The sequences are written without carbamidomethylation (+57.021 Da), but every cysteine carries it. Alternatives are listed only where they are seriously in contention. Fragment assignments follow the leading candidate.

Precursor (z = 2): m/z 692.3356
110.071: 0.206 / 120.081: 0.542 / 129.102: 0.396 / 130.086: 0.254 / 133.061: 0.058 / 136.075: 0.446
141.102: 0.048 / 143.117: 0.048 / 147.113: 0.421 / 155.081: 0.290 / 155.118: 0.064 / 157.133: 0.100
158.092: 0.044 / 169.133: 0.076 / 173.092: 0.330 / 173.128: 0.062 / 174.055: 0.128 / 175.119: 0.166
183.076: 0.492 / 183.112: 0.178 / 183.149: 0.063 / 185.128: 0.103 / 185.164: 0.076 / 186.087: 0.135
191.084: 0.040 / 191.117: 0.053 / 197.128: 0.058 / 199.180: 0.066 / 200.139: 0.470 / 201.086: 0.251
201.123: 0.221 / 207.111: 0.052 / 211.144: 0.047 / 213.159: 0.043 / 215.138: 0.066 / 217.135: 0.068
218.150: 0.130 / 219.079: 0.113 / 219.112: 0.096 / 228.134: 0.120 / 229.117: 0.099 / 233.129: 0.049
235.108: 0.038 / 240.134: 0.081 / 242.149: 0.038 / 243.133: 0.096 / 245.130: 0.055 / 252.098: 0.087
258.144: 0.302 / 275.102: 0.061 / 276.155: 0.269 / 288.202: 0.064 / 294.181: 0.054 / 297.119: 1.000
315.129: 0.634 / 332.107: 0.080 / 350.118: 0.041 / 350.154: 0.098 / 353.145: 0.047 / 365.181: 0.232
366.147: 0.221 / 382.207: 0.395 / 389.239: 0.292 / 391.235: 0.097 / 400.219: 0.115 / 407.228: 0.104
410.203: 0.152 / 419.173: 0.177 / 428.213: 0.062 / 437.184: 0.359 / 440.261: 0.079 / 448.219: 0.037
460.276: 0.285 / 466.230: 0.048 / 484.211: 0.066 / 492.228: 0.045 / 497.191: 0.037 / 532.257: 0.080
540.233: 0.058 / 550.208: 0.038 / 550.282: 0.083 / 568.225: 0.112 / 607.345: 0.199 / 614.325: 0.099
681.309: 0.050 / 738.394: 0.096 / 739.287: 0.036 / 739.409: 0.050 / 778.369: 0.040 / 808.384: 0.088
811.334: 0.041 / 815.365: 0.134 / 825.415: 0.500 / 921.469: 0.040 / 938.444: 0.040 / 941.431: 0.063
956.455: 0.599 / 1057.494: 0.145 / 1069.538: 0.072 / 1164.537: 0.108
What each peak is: imm(F) = 120.08, y1-H2O = 129.10, y1-NH3 = 130.09, y1 = 147.11, internal AI-CO = 157.13, internal AN-CO = 158.09, a2 = 173.09, b2-H2O = 183.08, internal AI = 185.13, internal AN = 186.09, internal MS-CO = 191.08, internal FA-CO = 191.12, internal NI-CO = 200.14, b2 = 201.09, internal IE-CO = 215.14, internal IM-CO = 217.14, internal MS = 219.08, internal FA = 219.11, internal NI = 228.13, internal IE = 243.13, internal IM = 245.13, y2-H2O = 258.14, y2 = 276.16, b3-H2O = 297.12, b3 = 315.13, internal MSM-H2O = 332.11, internal MSM = 350.12, internal MFA = 350.15, internal SMF = 366.15, y3 = 389.24, a4 = 400.22, b4-H2O = 410.20, b4 = 428.21, internal SMFA = 437.18, y4 = 460.28, internal MSMF = 497.19, y5 = 607.35, y7-NH3 = 808.38, y7 = 825.42, y8-H2O = 938.44, y8 = 956.46, y9 = 1069.54
Sequences that fit:
1) EANIMSMFAIEK - 99%
Modifications: none
Precursor error: -0.6 ppm
Explained intensity: 63%
Protein's organism: Spodoptera frugiperda
Order not fixed by the main ion series: E1-A2, S6-M7

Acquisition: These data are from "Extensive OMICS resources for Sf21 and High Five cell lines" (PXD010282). Species in the dataset: Spodoptera frugiperda and Trichoplusia ni. Sample conditions: strain: Sf21; material: cells; extract: tryptic peptides, high pH reversed-phase prefractionated; method: MaxQuant Andromeda peak list, HCD FTMS. Protein digestion was performed with trypsin. The peak lists were processed by MaxQuant, which moves fragments of known charge to their 1+ m/z.